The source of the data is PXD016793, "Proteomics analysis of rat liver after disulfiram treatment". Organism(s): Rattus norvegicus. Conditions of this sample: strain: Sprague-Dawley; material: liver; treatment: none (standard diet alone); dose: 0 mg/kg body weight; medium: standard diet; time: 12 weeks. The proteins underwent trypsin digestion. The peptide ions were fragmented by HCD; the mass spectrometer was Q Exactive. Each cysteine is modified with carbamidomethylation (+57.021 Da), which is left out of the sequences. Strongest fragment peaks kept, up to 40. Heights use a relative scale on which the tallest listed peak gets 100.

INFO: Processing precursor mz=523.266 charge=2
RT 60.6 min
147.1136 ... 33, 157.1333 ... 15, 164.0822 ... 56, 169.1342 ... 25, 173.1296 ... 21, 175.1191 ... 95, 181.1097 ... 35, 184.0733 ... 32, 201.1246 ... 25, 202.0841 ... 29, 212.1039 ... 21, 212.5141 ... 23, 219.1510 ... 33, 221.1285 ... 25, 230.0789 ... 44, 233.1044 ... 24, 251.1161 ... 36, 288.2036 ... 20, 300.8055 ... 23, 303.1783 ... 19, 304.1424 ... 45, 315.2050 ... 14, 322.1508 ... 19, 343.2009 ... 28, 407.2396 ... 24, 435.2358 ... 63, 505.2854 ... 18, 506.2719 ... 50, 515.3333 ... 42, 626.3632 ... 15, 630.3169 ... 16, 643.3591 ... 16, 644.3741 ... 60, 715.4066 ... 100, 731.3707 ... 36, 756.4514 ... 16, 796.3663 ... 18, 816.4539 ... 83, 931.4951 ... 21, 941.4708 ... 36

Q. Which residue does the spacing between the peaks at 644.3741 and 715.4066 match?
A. Observed difference: 71.0325. Matching residue: alanine (A). Residue mass: 71.0371.

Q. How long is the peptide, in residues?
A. Residues: 9.

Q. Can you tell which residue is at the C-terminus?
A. Residue: arginine (R).

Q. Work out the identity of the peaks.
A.
y1 175.1191
y2 288.2036
y4 515.3333
y5 644.3741
y6 715.4066
y7 816.4539
y8 931.4951
b2 230.0789
y5-H2O 626.3632
a2 202.0841

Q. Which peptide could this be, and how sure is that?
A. NDTAENLLR
Match probability: 0.99
Other possibilities: -

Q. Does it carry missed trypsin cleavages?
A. Zero missed sites.